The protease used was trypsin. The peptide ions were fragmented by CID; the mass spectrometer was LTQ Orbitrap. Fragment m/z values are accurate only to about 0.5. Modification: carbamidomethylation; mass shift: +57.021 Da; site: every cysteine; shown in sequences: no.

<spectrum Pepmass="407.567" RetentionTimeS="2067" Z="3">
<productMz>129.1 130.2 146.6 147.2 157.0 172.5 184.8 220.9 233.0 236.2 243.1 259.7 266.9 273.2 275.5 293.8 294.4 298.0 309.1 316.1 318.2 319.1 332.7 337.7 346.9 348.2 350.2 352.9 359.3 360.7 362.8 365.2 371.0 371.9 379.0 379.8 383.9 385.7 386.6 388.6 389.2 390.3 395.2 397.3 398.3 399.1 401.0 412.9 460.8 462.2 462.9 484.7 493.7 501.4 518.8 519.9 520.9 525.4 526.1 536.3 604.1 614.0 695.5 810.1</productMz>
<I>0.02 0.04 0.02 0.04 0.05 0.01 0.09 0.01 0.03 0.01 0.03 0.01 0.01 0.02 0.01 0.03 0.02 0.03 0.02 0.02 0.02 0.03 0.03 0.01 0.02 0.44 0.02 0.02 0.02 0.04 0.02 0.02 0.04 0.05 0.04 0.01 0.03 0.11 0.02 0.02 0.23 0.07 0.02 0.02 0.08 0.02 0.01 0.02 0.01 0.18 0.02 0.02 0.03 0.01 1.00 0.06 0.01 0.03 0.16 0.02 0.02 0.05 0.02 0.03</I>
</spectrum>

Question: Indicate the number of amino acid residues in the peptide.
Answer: It has 11 residues.

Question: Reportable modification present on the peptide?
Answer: No reportable modification.

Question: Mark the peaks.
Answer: 348.2 [y6^2], 810.1 [y7 +D], 462.2 [y8^2 +I], 518.8 [y9^2 +L], 184.8 [b2 +AL], 298.0 [b3 +L], 526.1 [b5 +ID], 157.0 [a2]

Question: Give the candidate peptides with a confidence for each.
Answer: ALLIDPHWGAK - confident, 99%